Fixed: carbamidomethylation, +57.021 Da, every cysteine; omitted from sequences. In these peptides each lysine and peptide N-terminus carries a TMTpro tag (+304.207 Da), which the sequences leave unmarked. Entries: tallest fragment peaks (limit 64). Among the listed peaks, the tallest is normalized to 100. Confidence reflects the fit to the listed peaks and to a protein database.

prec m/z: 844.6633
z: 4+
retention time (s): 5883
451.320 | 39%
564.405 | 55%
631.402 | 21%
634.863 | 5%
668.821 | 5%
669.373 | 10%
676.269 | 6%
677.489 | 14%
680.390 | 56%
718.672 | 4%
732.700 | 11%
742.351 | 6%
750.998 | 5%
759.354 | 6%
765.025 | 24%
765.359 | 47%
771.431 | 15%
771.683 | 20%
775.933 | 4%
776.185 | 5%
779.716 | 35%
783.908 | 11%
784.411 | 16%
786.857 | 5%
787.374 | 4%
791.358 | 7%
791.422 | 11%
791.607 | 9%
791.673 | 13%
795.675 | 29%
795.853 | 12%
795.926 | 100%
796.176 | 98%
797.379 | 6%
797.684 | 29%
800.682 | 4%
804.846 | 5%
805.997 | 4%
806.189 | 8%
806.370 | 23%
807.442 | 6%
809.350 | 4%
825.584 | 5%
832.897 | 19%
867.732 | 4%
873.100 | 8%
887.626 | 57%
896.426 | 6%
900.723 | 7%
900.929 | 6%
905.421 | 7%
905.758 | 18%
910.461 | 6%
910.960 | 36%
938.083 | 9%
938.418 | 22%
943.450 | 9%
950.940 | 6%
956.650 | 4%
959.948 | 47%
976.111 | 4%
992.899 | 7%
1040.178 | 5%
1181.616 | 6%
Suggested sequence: CIEKES[+79.9663]NDGNT[+79.9663]PHAS[+79.9663]PLIIK (good)
Modifications: phosphorylation on S6, phosphorylation on T11 and phosphorylation on S15
Error: +1.0 ppm
Backbone bonds with an ion: 8 of 19
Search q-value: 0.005
Precursor neutral mass: 3374.624 Da
Order not shown by the fragments: C1-E5, S6-D8, G9-T11, P12-H13, A14-S15, P16-L17
What each peak is:
ion	m/z
y1	451.320
y2	564.405
y3	677.489
y5	887.626
y9^2+	680.390
b5^2+	634.863
b8^2+	832.897
b13^3+	750.998
b18^3+	938.083
y6-98	956.650
y9-98^2+	631.402
y12-98^2+	807.442
b6-98^2+	669.373
b8-98^2+	783.908
b11-98^2+	959.948
b8-98^2+ isotope	784.411
b18^3+ isotope	938.418

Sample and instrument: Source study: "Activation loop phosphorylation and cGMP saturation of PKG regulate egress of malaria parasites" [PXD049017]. Taxon: Plasmodium falciparum 3D7. Protease: trypsin. Peptides were fragmented with CID and the spectra were recorded on Orbitrap Eclipse.